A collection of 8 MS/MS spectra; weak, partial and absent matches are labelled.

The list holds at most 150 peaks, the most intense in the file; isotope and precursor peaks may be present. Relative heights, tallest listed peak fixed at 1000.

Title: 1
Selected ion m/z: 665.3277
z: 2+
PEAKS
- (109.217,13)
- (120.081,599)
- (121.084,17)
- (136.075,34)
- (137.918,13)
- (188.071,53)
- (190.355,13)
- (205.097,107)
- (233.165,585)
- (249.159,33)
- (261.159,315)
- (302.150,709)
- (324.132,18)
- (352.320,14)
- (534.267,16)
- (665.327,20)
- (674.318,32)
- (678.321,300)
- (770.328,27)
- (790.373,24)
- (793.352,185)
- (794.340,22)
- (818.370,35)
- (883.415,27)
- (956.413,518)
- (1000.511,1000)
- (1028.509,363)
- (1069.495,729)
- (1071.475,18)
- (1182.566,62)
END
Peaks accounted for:
120.081,immonium F
121.084,immonium F+i
136.075,immonium Y
205.097,y(1)
233.165,a(2)
261.159,b(2)
302.150,y(2)
665.327,precursor^2
674.318,b(5)
790.373,a(7)
793.352,y(7)
818.370,b(7)
956.413,y(8)
1000.511,a(9)
1028.509,b(9)
1069.495,y(9)
1182.566,y(10)
Possible sequences:
* FLLYDGSPLPW with a sodium ion in place of a proton (+21.982 Da) (unlocalised): 90%

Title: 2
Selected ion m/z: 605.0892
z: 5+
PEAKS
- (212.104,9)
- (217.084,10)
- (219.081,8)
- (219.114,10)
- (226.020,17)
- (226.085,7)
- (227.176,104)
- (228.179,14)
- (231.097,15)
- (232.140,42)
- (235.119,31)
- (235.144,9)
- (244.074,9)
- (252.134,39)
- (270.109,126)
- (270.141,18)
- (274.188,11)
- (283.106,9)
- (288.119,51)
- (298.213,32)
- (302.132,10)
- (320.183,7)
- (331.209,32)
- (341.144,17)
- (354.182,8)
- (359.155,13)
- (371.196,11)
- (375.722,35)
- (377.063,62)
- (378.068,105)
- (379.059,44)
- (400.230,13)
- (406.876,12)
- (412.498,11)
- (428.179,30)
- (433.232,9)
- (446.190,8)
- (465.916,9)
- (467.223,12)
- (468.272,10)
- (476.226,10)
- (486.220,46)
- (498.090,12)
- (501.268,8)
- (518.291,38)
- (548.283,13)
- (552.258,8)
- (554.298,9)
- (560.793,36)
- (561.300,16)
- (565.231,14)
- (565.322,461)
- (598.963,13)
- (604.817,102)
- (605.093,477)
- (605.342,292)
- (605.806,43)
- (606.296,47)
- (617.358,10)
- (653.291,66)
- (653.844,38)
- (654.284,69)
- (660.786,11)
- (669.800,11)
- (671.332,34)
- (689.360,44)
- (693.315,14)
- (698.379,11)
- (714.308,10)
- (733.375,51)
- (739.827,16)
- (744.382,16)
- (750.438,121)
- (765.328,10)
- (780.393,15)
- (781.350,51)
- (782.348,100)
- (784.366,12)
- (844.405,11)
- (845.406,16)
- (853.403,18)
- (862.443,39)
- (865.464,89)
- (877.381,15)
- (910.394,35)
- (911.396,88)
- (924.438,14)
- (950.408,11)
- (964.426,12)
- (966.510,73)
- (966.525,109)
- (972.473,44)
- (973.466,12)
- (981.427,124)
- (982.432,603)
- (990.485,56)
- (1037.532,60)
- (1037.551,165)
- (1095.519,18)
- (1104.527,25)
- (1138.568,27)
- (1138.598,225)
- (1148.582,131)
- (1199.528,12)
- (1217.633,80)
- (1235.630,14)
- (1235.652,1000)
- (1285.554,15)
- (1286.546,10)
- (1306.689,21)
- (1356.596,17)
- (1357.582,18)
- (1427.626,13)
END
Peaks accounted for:
217.084,int SE
231.097,int TE
232.140,y(2)
235.119,int PH
270.109,b(3)-18
288.119,b(3)
302.132,int TEA
331.209,y(3)
341.144,b(4)-18
359.155,b(4)
371.196,int PTAT
375.722,y(7)^2
428.179,b(5)-18
433.232,y(8)^2
446.190,b(5)
468.272,y(4)
486.220,int PTATD
560.793,y(11)-18^2
561.300,y(11)-18^2+i
565.322,y(5)
653.844,y(13)^2
689.360,y(14)^2
750.438,y(7)
865.464,y(8)
966.510,y(9)
1037.551,y(10)
1138.598,y(11)
1217.633,y(12)-18
1235.652,y(12)
1306.689,y(13)
Possible sequences:
* GTEASSEEPHISTSTEAAPTATDGKPHVGR selected as M+1: 90%
Monoisotopic mass: 3019.4119 Da; Protein's organism: Verticillium dahliae

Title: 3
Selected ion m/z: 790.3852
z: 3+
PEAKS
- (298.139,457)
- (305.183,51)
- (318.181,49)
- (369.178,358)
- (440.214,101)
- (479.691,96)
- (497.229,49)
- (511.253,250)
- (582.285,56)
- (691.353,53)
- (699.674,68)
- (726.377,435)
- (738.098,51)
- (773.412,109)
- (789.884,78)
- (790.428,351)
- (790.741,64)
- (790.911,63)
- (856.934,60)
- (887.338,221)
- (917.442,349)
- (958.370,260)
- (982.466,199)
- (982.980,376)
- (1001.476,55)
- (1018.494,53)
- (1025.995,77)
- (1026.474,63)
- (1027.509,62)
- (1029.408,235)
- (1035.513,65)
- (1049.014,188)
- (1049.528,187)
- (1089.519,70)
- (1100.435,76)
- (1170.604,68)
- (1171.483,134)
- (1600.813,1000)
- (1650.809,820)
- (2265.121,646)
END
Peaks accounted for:
318.181,b(3)
726.377,y(6)
982.466,y(17)^2
1025.995,y(18)^2
1650.809,y(14)
Possible sequences:
* VAFSPSEPPYHESTLPPELDR selected as M+1: 60%

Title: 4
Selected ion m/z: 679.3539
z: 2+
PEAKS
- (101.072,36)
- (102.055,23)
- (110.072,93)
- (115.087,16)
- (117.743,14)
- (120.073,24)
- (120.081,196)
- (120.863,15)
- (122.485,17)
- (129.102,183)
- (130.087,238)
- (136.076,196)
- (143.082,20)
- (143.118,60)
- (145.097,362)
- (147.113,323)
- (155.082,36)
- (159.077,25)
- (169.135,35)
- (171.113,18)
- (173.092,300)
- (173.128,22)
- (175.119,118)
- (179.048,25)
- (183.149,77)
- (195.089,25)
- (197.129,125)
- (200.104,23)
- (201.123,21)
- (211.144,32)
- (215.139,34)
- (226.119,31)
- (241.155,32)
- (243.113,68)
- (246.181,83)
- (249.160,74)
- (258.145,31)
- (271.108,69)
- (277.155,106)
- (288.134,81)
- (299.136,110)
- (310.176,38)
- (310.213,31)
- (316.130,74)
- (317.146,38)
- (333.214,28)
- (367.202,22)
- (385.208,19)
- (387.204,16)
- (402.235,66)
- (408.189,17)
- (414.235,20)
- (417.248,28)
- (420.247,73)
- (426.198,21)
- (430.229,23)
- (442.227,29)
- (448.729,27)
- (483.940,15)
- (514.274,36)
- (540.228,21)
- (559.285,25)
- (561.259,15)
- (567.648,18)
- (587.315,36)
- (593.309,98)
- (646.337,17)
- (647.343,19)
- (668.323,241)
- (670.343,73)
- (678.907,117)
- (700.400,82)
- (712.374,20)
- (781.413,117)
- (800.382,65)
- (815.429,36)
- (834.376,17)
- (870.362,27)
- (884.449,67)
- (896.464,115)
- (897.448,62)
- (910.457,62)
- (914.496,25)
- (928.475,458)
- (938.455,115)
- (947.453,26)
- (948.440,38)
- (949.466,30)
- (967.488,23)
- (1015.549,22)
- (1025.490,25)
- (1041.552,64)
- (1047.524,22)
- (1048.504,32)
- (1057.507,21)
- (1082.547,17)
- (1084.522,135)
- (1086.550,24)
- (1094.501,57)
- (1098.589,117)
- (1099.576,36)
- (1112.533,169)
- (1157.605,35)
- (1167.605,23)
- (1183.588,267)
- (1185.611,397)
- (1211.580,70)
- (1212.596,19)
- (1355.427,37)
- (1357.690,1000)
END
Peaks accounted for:
120.081,immonium F
129.102,y(1)-18
130.087,y(1)-17
143.118,int GI-28
145.097,a(2)
147.113,y(1)
155.082,b(2)-18
159.077,int AS
171.113,int GI
173.092,b(2)
183.149,int LP-28
211.144,int LP
246.181,y(2)
258.145,int SGI
299.136,b(4)-18
317.146,b(4)
333.214,y(3)
402.235,y(4)-18
420.247,y(4)
430.229,b(5)
559.285,b(6)-18
593.309,y(11)^2
668.323,y(6)
670.343,precursor-18^2
781.413,y(7)
910.457,y(8)-18
928.475,y(8)
938.455,b(9)
1025.490,b(10)
1041.552,y(9)
1084.522,a(11)
1094.501,b(11)-18
1098.589,y(10)
1112.533,b(11)
1167.605,y(11)-18
1185.611,y(11)
1211.580,b(12)
1357.690,precursor
Possible sequences:
* TASGIFLPESSVK plus a sodium ion in place of a proton (+21.982 Da), site not determined: 90%
Protein's organism: Verticillium dahliae

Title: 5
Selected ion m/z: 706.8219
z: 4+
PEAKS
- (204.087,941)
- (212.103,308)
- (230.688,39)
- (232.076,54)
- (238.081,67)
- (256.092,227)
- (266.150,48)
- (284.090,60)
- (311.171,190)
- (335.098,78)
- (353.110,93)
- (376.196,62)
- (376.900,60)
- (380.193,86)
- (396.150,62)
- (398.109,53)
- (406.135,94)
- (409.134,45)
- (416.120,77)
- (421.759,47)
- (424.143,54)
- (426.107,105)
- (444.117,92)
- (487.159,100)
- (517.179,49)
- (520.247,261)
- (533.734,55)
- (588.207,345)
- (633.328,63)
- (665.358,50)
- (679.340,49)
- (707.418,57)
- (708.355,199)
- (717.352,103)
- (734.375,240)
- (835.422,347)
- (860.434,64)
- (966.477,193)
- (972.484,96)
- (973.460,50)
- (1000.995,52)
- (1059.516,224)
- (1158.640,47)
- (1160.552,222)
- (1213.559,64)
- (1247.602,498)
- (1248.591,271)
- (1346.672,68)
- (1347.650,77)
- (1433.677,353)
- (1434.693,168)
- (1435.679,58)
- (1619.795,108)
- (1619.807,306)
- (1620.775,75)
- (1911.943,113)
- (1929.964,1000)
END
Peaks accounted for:
212.103,int PN
232.076,int C[+57.0215]A
311.171,int PNV
376.196,y(4)
520.247,y(6)
633.328,y(7)
717.352,y(15)^2
734.375,y(8)
835.422,y(9)
972.484,y(10)
1000.995,y(21)^2
1059.516,y(11)
1160.552,y(12)
1247.602,y(13)
1346.672,y(14)
1433.677,y(15)
1619.795,y(17)
1911.943,y(20)-18
1929.964,y(20)
Possible sequences:
* SRM[+15.9949]SGEC[+57.0215]APNVSVSVSTSHTTISGGGSR: 90%
Monoisotopic mass: 2823.2876 Da; Precursor mass error: -10.3 ppm; Protein's organism: Homo sapiens

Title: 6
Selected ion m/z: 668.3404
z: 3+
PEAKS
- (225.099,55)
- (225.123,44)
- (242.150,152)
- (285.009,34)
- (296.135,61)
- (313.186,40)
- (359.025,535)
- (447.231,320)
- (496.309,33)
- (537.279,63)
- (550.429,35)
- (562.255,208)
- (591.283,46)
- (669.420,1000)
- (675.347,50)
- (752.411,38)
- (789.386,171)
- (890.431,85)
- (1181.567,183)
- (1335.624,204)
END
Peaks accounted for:
225.099,int SH
225.123,b(2)-17
242.150,b(2)
296.135,int ASH
313.186,b(3)
447.231,y(4)
537.279,b(5)
562.255,y(5)
591.283,y(11)^2
675.347,y(6)
789.386,y(7)
890.431,y(8)
1181.567,y(11)
1335.624,y(13)-18
Possible sequences:
* LQASHITAPGHTNLN[+0.9840]SQGR: 98%
Monoisotopic mass: 2001.9980 Da; Precursor mass error: +0.7 ppm

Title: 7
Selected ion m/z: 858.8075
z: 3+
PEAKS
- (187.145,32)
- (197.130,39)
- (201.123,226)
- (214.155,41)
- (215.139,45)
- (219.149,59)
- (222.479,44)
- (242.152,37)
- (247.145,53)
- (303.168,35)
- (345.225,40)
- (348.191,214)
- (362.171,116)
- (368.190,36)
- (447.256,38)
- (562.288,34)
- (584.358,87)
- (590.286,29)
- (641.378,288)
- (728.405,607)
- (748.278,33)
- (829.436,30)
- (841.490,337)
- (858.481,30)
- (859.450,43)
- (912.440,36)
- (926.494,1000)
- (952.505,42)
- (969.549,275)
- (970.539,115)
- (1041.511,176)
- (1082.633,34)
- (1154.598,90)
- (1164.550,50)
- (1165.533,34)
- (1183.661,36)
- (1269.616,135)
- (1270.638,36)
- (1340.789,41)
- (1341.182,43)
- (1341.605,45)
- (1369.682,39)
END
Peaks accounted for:
242.152,int AGL
345.225,y(3)
584.358,y(6)
641.378,y(7)
728.405,y(8)
841.490,y(9)
969.549,y(10)
1082.633,y(11)
1164.550,b(12)
Possible sequences:
* LATTNLGYSDAGLLTIQISGPAAAVR selected as M+1: 85%
Monoisotopic mass: 2572.3861 Da; Protein's organism: Verticillium dahliae

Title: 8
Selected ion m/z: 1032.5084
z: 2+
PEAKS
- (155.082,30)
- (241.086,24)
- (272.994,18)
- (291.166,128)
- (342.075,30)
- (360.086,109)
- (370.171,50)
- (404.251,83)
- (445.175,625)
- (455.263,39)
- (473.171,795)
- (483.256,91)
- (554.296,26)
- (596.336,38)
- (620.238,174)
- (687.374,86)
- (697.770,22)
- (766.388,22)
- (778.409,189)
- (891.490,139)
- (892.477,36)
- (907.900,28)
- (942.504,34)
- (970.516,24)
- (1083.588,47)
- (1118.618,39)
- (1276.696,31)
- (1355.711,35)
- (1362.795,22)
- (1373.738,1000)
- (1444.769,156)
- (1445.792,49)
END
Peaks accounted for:
155.082,int PG
291.166,y(3)
342.075,b(3)-18
360.086,b(3)
370.171,int PGTN
404.251,y(4)
445.175,a(4)
473.171,b(4)
483.256,int PGTNI
596.336,int PGTNIL
620.238,b(5)
687.374,y(13)^2
778.409,y(7)
891.490,y(8)
1118.618,y(10)
1276.696,y(12)
1373.738,y(13)
1444.769,y(14)
Possible sequences:
* C[+39.9949]TDIFAPGTNILSTWIGSK: 70%

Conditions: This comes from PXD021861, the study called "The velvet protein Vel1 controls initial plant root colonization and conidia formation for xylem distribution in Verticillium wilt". The sample was prepared from Verticillium dahliae JR2. Mycelium grown 72 h in potato dextrose medium; lysate GFP-Trap pull-down, glycine elution, chloroform-methanol precipitation, RapiGest, trypsin digestion, StageTip cleanup; nanoLC on PepMap C18 50 cm column, Q Exactive HF, HCD, label-free quantification. Protein cleavage by trypsin. The peptides were measured on Q Exactive HF. Where isotope peaks gave a fragment's charge, it was converted to its singly charged m/z.